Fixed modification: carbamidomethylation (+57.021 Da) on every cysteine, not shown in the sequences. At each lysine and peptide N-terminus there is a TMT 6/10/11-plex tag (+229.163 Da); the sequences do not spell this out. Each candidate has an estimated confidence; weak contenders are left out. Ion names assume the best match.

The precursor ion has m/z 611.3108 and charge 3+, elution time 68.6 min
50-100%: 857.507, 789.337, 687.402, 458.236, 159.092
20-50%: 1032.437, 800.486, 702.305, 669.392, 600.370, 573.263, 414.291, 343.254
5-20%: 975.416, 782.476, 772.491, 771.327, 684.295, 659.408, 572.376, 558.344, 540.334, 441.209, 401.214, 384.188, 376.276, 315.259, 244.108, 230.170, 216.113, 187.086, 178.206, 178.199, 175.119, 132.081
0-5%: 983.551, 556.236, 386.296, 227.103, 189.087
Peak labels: {"175.119": "y1", "401.214": "y3", "458.236": "y4", "573.263": "y5", "702.305": "y6", "789.337": "y7", "975.416": "y8", "1032.437": "y9", "343.254": "b1", "414.291": "b2", "600.370": "b3", "687.402": "b4", "800.486": "b5", "857.507": "b6", "384.188": "y3-NH3", "441.209": "y4-NH3", "556.236": "y5-NH3", "684.295": "y6-H2O", "771.327": "y7-H2O", "669.392": "b4-H2O", "782.476": "b5-H2O", "315.259": "a1", "386.296": "a2", "572.376": "a3", "659.408": "a4", "772.491": "a5", "216.113": "int. GW-CO", "227.103": "int. PE", "244.108": "int. GW", "159.092": "imm. W", "230.170": "cleaved tag"}
Candidates:
* LAWSLGWSEDGPER (confidence 99%)
Formula: C80[13C]4H123N20[15N]O25
Intensity explained: 92%
Bond coverage: 12 of 13
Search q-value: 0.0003
Protein match: Peroxisomal acyl-coenzyme A oxidase 2 (Acox2, Q9QXD1)
Position in protein: 90-103
Observed mass: 1830.911 Da
Order not fixed by the main ion series: P12-E13

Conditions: The sample was prepared from Mus musculus. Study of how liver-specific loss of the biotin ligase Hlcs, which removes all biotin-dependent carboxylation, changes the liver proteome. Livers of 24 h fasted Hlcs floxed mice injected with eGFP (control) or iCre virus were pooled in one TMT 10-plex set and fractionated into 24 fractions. The proteins underwent trypsin digestion. Note that the data were acquired on Orbitrap Fusion Lumos with HCD fragmentation.